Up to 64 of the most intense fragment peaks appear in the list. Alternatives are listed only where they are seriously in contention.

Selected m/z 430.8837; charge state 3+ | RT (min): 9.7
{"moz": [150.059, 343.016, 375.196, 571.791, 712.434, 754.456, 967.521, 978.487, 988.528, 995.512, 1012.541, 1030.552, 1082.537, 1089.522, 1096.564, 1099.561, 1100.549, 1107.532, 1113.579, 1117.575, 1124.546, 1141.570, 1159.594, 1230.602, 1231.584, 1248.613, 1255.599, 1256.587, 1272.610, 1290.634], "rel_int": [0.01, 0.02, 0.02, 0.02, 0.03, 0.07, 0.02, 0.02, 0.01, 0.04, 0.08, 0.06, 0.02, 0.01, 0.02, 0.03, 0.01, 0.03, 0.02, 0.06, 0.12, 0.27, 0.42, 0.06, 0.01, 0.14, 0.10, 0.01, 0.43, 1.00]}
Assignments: y1+ = 150.059, b5+ = 754.456, b7-NH3+ = 995.512, b7+ = 1012.541, b8-NH3+ = 1124.546, b8+ = 1141.570, parent+ = 1290.634
Top candidate: ERRRREEEM [probable]
Molecular formula: C49H87N21O18S; Matched intensity: 50%; Observed mass: 1289.629 Da; Order taken from the database: E1-R5

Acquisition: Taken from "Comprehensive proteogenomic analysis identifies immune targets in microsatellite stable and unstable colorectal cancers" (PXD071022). Sample from Homo sapiens. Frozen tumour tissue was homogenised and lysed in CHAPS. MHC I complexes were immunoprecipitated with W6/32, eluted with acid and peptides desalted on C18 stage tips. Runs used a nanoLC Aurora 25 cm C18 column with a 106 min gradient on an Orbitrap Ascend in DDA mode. The sample: material: primary tumor tissue (colon); clinical group: colorectal adenocarcinoma; extract: HLA class I peptides (W6/32 immunoprecipitation). Digestion: none; peptides measured without protease treatment. The peptides were measured on Orbitrap Ascend.